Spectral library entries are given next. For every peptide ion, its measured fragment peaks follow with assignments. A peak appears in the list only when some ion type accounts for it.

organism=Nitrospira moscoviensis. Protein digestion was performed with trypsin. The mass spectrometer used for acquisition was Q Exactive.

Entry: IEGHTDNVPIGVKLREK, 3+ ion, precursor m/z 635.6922
167.093   189 [int(GH-CO)]
183.150   388 [int(PI-CO)]
195.088   260 [int(GH)]
211.143   118 [int(PI)]
215.139   281 [a2]
243.133   137 [b2]
268.166   167 [int(PIG)]
331.124   166 [int(TDN)]
409.220   156 [a4]
432.257   122 [y3]
437.214   112 [b4]
520.337   275 [y9 2+]
545.341   343 [y4]
673.437   365 [y5]
734.925   117 [y13 2+]
767.332   461 [b7]
772.502   131 [y6]
829.526   999 [y7]
848.391   115 [b8-H2O]
866.403   549 [b8]
942.620   361 [y8]
1022.632   110 [y9-NH3]
1039.664   816 [y9]
Match probability: 0.99